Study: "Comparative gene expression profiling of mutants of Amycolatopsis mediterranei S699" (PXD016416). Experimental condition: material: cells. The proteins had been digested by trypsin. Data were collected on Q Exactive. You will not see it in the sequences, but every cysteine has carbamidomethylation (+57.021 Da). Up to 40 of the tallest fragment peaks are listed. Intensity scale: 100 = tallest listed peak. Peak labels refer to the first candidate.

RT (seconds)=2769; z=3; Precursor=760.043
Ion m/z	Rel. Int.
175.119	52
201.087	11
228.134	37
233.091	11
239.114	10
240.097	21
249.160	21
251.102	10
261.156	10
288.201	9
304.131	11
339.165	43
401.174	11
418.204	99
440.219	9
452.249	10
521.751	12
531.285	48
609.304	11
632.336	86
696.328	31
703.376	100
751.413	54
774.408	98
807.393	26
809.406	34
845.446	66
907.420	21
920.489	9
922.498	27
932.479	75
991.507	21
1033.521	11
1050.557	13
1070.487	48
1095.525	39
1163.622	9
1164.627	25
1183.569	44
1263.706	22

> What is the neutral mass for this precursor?
Multiplying (m/z − 1.00728) by 3 gives a neutral mass of 2277.107 Da.

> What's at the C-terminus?
Arginine (R)

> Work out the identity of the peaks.
175.119 -> y1+ | 418.204 -> y4+ | 531.285 -> y5+ | 632.336 -> y6+ | 703.376 -> y7+ | 774.408 -> y8+ | 845.446 -> y9+ | 932.479 -> y10+ | 228.134 -> b2+ | 907.420 -> b9+ | 1070.487 -> b10+ | 1183.569 -> b11+ | 401.174 -> y4-NH3+ | 201.087 -> internal EA | 233.091 -> internal YS-H2O | 251.102 -> internal YS | 440.219 -> internal YLY

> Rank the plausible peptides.
VQDEAGHGLYLYSAAATLGADR 99%
Apparently also in the isolation window: QQVLQLLSGYQGGK, 2+, precursor 759.92. Ions: 261.156 -> y3+ | 696.328 -> y7+ | 922.498 -> y9+ | 1050.557 -> y10+